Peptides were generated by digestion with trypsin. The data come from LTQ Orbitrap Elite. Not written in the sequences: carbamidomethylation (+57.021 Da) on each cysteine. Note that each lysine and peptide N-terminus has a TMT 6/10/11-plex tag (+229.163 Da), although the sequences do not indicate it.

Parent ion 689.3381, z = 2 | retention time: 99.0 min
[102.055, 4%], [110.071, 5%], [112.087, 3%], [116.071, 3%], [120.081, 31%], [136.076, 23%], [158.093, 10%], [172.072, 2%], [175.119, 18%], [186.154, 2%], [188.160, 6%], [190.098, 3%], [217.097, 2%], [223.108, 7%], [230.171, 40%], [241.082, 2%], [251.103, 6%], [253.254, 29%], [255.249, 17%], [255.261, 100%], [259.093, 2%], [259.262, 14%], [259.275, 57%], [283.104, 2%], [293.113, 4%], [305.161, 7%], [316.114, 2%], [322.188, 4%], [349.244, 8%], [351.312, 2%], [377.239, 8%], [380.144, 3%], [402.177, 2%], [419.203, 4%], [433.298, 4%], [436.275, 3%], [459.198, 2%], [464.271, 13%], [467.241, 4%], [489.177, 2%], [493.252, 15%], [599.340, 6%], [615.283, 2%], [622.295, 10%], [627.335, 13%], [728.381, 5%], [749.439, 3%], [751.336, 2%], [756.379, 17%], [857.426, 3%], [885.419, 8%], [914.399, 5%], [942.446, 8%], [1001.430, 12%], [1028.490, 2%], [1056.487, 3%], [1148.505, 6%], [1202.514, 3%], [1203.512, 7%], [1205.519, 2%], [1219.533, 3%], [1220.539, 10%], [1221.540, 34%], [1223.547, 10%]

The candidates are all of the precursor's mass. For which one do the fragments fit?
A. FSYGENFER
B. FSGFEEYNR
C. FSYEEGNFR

C, peptide FSYEEGNFR. Totals of matched b and y ions: 7 for A, 5 for B and 14 for C.

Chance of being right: 0.99
Assignments: imm. E = 102.055, imm. R-NH3 = 112.087, imm. F = 120.081, imm. Y = 136.076, y(1)-NH3 = 158.093, y(1) = 175.119, intact tag = 230.171, y(2)-NH3 = 305.161, EEG internal = 316.114, y(2) = 322.188, a(1) = 349.244, b(1) = 377.239, SYE internal = 380.144, y(3)-NH3 = 419.203, a(2) = 436.275, b(2) = 464.271, y(4) = 493.252, a(3) = 599.340, y(5) = 622.295, b(3) = 627.335, a(4) = 728.381, y(6) = 751.336, b(4) = 756.379, a(5) = 857.426, b(5) = 885.419, y(7) = 914.399, b(6) = 942.446, y(8) = 1001.430, a(7) = 1028.490, b(7) = 1056.487